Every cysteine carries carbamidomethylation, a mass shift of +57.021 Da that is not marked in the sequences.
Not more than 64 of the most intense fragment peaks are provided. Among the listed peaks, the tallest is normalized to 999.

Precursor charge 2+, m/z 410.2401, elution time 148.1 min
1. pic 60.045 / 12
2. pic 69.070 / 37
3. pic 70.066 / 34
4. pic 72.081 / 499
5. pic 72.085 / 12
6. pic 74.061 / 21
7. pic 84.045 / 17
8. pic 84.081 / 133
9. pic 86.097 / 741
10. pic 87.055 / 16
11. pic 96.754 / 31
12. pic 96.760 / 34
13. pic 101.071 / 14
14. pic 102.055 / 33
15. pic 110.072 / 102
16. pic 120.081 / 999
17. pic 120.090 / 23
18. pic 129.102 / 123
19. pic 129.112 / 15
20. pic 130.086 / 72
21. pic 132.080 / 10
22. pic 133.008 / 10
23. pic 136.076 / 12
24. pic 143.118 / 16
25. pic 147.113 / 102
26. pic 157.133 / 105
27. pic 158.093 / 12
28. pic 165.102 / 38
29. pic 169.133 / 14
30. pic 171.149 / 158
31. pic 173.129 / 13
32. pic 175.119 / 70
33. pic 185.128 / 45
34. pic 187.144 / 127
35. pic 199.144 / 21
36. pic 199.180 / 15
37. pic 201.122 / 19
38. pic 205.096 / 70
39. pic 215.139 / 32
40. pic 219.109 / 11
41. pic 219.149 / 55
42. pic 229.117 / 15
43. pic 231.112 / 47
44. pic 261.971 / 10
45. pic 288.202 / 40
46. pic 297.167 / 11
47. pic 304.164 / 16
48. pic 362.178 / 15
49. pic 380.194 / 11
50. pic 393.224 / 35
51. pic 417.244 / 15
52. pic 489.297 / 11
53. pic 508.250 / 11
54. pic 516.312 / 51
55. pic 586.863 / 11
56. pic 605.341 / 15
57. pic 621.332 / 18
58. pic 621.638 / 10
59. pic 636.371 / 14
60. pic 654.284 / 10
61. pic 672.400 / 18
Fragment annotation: 72.081 V immonium | 84.045 E-H2O immonium | 86.097 L/I immonium | 102.055 E immonium | 120.081 F immonium | 129.112 R immonium | 158.093 y1-NH3+ | 171.149 internal-VV-CO | 175.119 y1+ | 199.144 internal-VV | 201.122 internal-VE-CO | 205.096 b2+ | 229.117 internal-VE | 288.202 y2+ | 304.164 b3+ | 417.244 y3+ | 516.312 y4+ | 672.400 y6+
Sequence: FGVVEIR
Confidence: very strong
Alternatives: none close
Modifications: none
Elemental formula: C38H62N10O10
Calculated monoisotopic mass: 818.4650 Da
Order not shown by the fragments: none

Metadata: Sample from Trichoplax sp. H2. Conditions of this sample: material: whole animals. The proteins underwent trypsin digestion. The fragmentation method was HCD, and the measurements were made on Q Exactive.